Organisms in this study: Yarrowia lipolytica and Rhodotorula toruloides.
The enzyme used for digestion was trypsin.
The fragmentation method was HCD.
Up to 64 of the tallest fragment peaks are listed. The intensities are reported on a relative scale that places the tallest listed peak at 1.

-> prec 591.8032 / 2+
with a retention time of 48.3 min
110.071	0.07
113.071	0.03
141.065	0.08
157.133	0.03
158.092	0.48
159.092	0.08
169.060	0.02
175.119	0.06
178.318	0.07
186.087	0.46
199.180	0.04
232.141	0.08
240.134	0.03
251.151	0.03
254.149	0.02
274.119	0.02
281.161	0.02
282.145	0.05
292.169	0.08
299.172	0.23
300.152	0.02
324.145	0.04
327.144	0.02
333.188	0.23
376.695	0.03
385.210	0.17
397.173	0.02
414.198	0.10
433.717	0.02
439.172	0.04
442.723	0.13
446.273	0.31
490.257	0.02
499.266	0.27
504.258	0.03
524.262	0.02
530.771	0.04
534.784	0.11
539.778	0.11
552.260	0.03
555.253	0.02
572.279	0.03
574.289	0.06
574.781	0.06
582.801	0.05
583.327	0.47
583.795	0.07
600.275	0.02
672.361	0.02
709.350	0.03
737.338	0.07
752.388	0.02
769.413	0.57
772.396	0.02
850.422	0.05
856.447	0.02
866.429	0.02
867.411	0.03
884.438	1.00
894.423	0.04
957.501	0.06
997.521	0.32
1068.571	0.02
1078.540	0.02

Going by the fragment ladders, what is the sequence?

Precursor m/z = 591.8032, charge = 2+, neutral mass = 1181.592 Da.

The y series is read from the C-terminus and starts from water plus a proton (19.018):
y1 175.119: +156.101 = R
y2 232.141: +57.022 = G
y3 333.188: +101.047 = T
y4 446.273: +113.085 = L/I
y5 583.327: +137.054 = H
y6 769.413: +186.086 = W
y7 884.438: +115.025 = D
y8 997.521: +113.083 = L/I
Mass difference, last y ion to MH+: 185.08 = a mass that would fit A + N, or G + Q

b fragments, read from the N-terminus, starting with one proton (1.007):
b2 186.087: +185.080 = a mass that would fit A + N, or G + Q
b3 299.172: +113.085 = L/I
b4 414.198: +115.026 = D
b5 600.275: +186.077 = W
b6 737.338: +137.063 = H
b7 850.422: +113.084 = L/I
Subtracting water and the last b ion from MH+: 314.17 = a mass that would fit K + W

What the steps support is [185.080 Da]LDWHLTGR; they leave the rest open. Mass does not tell L from I, so L stands for either.

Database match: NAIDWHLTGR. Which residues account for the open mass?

Gap 185.080 -> NA (185.080)
Peptide mass: 1181.594 Da (calculated).

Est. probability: 0.99
Fragment matches: imm(H) (110.071), a2 (158.092), imm(W) (159.092), b2-NH3 (169.060), y1 (175.119), b2 (186.087), y2 (232.141), int(HL) (251.151), b3-H2O (281.161), b3-NH3 (282.145), y5++ (292.169), b3 (299.172), int(WH) (324.145), y3 (333.188), y6-NH3++ (376.695), y6++ (385.210), b4-NH3 (397.173), b4 (414.198), y7-H2O++ (433.717), int(DWH) (439.172), y7++ (442.723), y4 (446.273), y8-H2O++ (490.257), y8++ (499.266), y9++ (534.784), int(IDWH) (552.260), a5 (572.279), precursor-H2O++ (582.801), y5 (583.327), b5 (600.275), b6 (737.338), y6-NH3 (752.388), y6 (769.413), b7 (850.422), y7-H2O (866.429), y7-NH3 (867.411), y7 (884.438), y8 (997.521)